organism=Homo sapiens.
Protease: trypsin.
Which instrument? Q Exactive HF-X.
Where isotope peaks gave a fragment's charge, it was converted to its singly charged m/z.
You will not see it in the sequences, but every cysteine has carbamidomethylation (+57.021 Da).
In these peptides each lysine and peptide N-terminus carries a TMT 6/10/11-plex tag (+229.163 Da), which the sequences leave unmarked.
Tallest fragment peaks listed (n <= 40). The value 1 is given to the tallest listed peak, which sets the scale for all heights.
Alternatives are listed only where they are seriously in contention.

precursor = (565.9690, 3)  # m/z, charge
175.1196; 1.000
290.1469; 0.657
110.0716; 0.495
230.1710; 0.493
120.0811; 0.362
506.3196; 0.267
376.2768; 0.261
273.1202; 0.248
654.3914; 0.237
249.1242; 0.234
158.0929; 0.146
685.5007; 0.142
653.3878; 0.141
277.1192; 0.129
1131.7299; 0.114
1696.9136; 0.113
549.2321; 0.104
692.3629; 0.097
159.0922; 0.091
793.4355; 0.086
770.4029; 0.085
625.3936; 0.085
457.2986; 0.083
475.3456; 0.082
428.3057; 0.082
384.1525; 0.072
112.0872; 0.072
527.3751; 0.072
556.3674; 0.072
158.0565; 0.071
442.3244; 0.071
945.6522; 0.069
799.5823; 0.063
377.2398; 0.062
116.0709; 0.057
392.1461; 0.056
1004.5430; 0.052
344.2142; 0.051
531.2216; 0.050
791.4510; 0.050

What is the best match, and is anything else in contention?
FWEMPEKDR (confidence 98%)

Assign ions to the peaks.
112.09	imm R-17
120.08	imm F
158.09	y1-17
159.09	imm W
175.12	y1
230.17	cleaved tag
273.12	y2-17
290.15	y2
377.24	b1
692.36	b3
1004.54	y6